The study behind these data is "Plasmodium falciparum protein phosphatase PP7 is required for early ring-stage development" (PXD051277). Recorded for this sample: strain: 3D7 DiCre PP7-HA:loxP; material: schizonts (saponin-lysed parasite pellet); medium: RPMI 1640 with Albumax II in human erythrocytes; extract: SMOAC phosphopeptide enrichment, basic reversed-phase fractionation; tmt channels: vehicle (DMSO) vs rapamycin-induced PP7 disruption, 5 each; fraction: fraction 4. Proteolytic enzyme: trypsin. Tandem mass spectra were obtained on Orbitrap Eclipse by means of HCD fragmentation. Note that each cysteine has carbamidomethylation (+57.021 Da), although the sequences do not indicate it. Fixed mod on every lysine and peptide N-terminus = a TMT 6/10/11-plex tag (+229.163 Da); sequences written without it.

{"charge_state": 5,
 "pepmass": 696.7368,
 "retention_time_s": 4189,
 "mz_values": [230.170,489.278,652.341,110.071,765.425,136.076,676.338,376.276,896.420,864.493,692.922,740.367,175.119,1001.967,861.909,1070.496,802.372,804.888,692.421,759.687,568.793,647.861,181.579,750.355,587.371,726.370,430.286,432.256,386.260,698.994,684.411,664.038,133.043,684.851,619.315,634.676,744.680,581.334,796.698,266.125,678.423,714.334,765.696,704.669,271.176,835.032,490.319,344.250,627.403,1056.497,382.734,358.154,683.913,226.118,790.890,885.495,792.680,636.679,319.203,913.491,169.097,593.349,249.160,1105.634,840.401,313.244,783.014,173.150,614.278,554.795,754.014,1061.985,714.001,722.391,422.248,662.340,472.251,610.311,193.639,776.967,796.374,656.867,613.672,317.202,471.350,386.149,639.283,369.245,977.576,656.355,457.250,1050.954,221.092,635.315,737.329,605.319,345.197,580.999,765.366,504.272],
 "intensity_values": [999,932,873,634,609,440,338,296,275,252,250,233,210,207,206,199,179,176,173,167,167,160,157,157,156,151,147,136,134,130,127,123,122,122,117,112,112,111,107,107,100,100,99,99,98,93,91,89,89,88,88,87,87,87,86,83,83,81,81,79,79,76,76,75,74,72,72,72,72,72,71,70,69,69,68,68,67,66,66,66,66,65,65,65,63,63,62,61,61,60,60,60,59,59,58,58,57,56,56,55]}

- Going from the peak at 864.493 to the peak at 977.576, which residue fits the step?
  Observed difference: 113.083. Matching residue: leucine or isoleucine (L/I). Residue mass: 113.084.

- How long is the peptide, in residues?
  It contains 27 residues.

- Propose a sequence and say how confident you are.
  SIYEREETNQENS(ph)PNHHQIVLYGGSIR 99%

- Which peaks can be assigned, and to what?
  immonium H = 110.071 | immonium Y = 136.076 | y1 = 175.119 | int. YG = 221.092 | whole tag = 230.170 | int. HQ = 266.125 | y2-NH3 = 271.176 | b1 = 317.202 | b2 = 430.286 | y4 = 432.256 | y5-NH3 = 472.251 | y5 = 489.278 | b6++ = 504.272 | b7++ = 568.793 | b3 = 593.349 | b8-H2O++ = 610.311 | int. PNHHQ = 614.278 | b8++ = 619.315 | y6-NH3 = 635.315 | y6 = 652.341 | b9++ = 676.338 | b4 = 722.391 | b10++ = 740.367 | y7 = 765.425 | b11-NH3++ = 796.374 | b11++ = 804.888 | b18+++ = 835.032 | b12++ = 861.909 | y8 = 864.493 | b13-H3PO4++ = 896.420 | y9 = 977.576 | b15-H3PO4++ = 1001.967 | b15++ = 1050.954 | b16-H3PO4++ = 1070.496 | y10 = 1105.634

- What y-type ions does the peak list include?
  y1, y4, y5, y6, y7, y8, y9 and y10.